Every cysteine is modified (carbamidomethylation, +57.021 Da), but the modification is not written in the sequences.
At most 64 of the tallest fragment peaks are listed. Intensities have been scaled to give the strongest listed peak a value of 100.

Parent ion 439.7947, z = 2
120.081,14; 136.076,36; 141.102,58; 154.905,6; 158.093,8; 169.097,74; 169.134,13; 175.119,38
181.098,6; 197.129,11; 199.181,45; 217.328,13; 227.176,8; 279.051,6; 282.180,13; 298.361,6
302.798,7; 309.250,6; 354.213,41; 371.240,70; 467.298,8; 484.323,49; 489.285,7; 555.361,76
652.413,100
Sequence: ILPALPVR (near certain, 99%)
Modifications: none | Molecular formula: C42H75N11O9 | Error: -0.1 ppm | Explained intensity: 85% | Bonds covered: 5 of 7 | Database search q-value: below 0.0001 | Species: Proteus mirabilis | Precursor neutral mass: 877.575 Da | Stretches of unproven order: P6-V7
Fragment annotation:
int(PA-CO)	141.102
y1-NH3	158.093
int(PA)	169.097
int(PV-CO)	169.134
y1	175.119
int(PV)	197.129
a2	199.181
b2	227.176
int(LPA)	282.180
y3-NH3	354.213
y3	371.240
y4-NH3	467.298
y4	484.323
y5	555.361
y6	652.413

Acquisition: The study's record names Candida albicans and Proteus mirabilis HI4320. The sample: strain: HI4320; medium: KBM cell culture medium; treatment: none (unconditioned medium); time: 5 h. Proteins were cut into peptides with trypsin. Acquisition was done on Q Exactive HF.